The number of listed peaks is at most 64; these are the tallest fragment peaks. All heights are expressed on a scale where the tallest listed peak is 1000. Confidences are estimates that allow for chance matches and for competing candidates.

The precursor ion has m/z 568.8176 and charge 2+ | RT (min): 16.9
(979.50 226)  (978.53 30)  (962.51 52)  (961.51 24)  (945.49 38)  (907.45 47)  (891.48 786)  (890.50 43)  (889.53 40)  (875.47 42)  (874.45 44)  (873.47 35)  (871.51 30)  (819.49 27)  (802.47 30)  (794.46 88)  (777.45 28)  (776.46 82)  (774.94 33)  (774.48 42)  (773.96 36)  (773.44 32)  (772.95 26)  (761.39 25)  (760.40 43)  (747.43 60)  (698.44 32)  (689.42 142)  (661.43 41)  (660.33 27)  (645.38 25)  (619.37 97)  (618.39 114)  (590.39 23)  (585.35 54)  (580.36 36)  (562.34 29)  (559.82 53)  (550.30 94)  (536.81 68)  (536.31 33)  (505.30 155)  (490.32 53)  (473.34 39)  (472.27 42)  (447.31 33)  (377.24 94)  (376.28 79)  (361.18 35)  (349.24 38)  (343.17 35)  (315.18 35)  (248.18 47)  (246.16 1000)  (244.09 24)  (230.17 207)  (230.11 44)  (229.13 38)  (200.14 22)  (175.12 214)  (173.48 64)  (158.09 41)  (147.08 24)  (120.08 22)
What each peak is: 175.12 = y1 +R; 246.16 = y2 +A; 361.18 = y3 +N[Deamidated]; 760.40 = y7; 377.24 = b1 +[TMT6plex]-F; 505.30 = b2 +Q; 618.39 = b3 +L; 689.42 = b4 +A; 776.46 = b5 +S; 891.48 = b6 +N[Deamidated]; 962.51 = b7 +A; 158.09 = y1-17; 229.13 = y2-17; 343.17 = y3-18; 873.47 = b6-18; 874.45 = b6-17; 945.49 = b7-17; 349.24 = a1; 590.39 = a3; 559.82 = precursor-18^2+; 120.08 = F immonium; 230.17 = cleaved tag
Candidate: [TMT6plex]-FQLASN[Deamidated]AR (confident, 99%)
Mods: a TMT 6/10/11-plex tag on the N-terminus and deamidation on N6
Elemental formula: C47[13C]4H82N13[15N]O15
Calculated monoisotopic mass: 1135.6189 Da
Mass error: +1.6 ppm
Intensity explained: 63%
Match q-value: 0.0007
Protein's organism: Chlamydomonas reinhardtii
Neutral mass: 1135.621 Da
Residues the ladder does not order: none

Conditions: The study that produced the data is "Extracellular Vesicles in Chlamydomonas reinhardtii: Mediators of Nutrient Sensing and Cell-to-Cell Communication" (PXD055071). Sample source (organism): Chlamydomonas reinhardtii. The sample: material: extracellular vesicles from culture medium. enzyme=trypsin. Instrument used: Orbitrap Fusion. Fragmentation used: HCD.